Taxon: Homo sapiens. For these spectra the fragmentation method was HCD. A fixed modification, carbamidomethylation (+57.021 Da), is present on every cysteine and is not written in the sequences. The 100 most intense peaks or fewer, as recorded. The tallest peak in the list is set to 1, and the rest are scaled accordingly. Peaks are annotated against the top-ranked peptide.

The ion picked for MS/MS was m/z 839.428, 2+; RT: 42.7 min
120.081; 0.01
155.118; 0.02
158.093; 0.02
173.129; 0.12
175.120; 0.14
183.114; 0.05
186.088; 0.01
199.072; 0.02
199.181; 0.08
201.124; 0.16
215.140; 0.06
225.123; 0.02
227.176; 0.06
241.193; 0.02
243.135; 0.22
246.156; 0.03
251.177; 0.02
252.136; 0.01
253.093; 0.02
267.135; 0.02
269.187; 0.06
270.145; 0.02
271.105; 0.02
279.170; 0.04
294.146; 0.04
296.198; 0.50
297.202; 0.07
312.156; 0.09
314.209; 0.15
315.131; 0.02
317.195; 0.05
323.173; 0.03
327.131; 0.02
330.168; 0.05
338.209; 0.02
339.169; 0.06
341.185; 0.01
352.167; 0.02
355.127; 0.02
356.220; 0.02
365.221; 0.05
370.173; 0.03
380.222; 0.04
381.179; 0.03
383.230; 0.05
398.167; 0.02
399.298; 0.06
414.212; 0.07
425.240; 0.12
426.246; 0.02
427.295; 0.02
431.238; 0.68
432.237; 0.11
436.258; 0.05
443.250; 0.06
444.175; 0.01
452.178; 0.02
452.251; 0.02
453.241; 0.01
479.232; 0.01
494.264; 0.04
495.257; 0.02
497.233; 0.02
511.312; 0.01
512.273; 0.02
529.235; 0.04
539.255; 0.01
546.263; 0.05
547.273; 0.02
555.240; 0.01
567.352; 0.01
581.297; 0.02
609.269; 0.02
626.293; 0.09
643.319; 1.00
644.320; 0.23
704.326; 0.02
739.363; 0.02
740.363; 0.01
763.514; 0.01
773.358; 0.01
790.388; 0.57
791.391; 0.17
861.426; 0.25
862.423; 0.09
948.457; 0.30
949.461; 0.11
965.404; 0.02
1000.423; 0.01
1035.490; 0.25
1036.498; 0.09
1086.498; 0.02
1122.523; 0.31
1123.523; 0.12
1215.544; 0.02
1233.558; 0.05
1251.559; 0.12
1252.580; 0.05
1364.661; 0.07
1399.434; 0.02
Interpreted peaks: y1 +R (175.120) | y2 +A (246.156) | y3 +A (317.195) | y4 +N (431.238) | y5 +D (546.263) | y6 +P (643.319) | y7 +F (790.388) | y8 +A (861.426) | y9 +S (948.457) | y10 +S (1035.490) | y11 +S (1122.523) | y12 +E (1251.559) | y12^2 (626.293) | y13 +L (1364.661) | b2 +IS (201.124) | b3 +I (314.209) | b4 +L (427.295) | y1-NH3 (158.093) | y4-NH3 (414.212) | y5-NH3 (529.235) | y7-NH3 (773.358) | y12-H2O (1233.558) | b2-H2O (183.114) | b3-H2O (296.198) | a2 (173.129) | a4 (399.298) | internal-NA (186.088) | internal-IL-CO (199.181) | internal-LE-CO (215.140) | internal-LE-H2O (225.123) | internal-IL (227.176) | internal-LE (243.135) | internal-LES-H2O (312.156) | internal-PDN (327.131) | internal-LES (330.168) | internal-ILE-H2O (338.209) | internal-ILE (356.220) | internal-PDNA (398.167) | internal-SILE (443.250) | Imm-F (120.081) | b3-H2O 13C (297.202) | y4 13C (432.237) | y6 13C (644.320) | y7 13C (791.391) | y8 13C (862.423) | y9 13C (949.461) | y10 13C (1036.498) | y11 13C (1123.523)
Possible identities:
- ISILESSSAFPDNAAR: 0.99
Mods: none | Intensity explained: 84% | From protein: TNF receptor-associated factor 2 (TRAF2, Q12933) | Residues: 82-97 | Precursor neutral mass: 1676.841 Da